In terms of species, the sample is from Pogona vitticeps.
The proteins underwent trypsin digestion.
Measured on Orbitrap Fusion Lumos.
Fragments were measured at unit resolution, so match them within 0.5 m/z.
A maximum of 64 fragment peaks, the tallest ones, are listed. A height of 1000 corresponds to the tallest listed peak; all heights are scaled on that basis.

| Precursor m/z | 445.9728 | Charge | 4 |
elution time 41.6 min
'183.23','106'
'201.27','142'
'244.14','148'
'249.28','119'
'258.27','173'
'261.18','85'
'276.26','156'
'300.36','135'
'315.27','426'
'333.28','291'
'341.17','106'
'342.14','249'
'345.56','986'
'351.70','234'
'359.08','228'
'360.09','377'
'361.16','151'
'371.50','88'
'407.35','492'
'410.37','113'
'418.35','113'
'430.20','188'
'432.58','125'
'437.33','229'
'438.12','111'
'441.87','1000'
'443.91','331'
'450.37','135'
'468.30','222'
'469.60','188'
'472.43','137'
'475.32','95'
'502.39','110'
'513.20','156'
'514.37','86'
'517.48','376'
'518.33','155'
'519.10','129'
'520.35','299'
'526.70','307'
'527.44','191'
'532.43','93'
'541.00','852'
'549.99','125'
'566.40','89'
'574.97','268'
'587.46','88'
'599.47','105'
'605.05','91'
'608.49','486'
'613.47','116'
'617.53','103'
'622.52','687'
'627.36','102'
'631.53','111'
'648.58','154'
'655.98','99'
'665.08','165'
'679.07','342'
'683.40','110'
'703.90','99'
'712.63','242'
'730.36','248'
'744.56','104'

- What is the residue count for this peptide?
  Residue count: 14.

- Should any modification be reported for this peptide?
  No, nothing to report.

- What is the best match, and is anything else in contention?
  1. EVKEFDGRHYIMEK | 99%

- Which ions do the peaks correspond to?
  y2: 276.26
y8^3: 345.56
y3: 407.35
y8^2: 517.48
y4: 520.35
b9-H2O^2: 541.00
b9^2: 549.99
y9^2: 574.97
b10-H2O^2: 622.52
b10^2: 631.53
y10^2: 648.58
b11-H2O^2: 679.07
y5: 683.40
b6-H2O: 730.36

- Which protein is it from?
  Succinyl-CoA:3-ketoacid-coenzyme A transferase (OXCT1, A0A6J0SSC6), residues 200 to 213.

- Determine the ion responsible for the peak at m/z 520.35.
  Assignment for m/z 520.35: y4, i.e. the last 4 residues (IMEK), charge 1+.

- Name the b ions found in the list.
  b9 and b10.